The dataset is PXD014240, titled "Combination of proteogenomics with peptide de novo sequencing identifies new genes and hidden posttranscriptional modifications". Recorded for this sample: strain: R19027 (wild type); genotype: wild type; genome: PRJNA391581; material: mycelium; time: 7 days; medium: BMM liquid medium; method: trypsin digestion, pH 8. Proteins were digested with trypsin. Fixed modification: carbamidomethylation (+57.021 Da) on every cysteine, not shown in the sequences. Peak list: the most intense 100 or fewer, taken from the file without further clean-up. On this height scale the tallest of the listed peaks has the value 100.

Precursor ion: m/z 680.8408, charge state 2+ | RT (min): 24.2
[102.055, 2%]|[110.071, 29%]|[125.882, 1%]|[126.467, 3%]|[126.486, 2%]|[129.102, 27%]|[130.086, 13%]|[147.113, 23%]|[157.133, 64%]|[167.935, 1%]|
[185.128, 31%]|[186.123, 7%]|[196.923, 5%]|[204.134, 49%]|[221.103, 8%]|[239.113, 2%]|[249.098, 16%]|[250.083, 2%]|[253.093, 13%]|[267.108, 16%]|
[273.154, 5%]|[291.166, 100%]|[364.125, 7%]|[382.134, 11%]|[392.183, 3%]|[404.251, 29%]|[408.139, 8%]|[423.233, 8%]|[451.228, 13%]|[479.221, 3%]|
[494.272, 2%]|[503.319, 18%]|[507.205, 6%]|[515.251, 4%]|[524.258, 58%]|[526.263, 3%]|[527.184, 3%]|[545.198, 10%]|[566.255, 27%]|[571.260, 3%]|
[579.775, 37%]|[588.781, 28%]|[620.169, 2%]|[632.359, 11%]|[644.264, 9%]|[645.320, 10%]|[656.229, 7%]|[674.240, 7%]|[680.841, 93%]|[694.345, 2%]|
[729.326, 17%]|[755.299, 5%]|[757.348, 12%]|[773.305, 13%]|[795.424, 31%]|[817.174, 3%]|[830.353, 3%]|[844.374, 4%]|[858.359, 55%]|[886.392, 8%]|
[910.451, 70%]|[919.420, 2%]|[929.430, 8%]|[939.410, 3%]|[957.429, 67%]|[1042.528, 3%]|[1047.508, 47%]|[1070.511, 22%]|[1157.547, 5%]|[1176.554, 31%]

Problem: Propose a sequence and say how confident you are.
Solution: AIEHDYEVISGK, 0.99

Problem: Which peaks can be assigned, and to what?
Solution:
291.166  y3
680.841  precursor(2+)
910.451  y8
957.429  b8
157.133  a2
524.258  y9(2+)
858.359  b7
204.134  y2
1047.508  y9
579.775  y10-18(2+)
1176.554  y10
185.128  b2
795.424  y7
110.071  Imm-H
404.251  y4
588.781  y10(2+)
129.102  y1-18
566.255  b5
147.113  y1
1070.511  b9
503.319  y5
729.326  b6
249.098  internal-EH-18
267.108  internal-EH
451.228  b4
253.093  internal-HD
130.086  y1-17
632.359  y6
382.134  internal-EHD
545.198  internal-EHDY
645.320  y11(2+)
423.233  a4
408.139  internal-DYE
929.430  a8
186.123  y2-18
364.125  internal-EHD-18
507.205  internal-DYEV
1157.547  b10
273.154  y3-18
515.251  y9-18(2+)
939.410  b8-18
479.221  b8(2+)
392.183  internal-YEV
102.055  Imm-E
239.113  internal-EH-28

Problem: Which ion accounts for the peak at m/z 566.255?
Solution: m/z 566.255 is identified as b5, representing the first 5 residues (AIEHD), charge 1+.

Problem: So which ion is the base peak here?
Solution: The signal at m/z 291.166 corresponds to y3, namely the last 3 residues (SGK), charge 1+.

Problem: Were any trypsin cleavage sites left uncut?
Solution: No site was missed.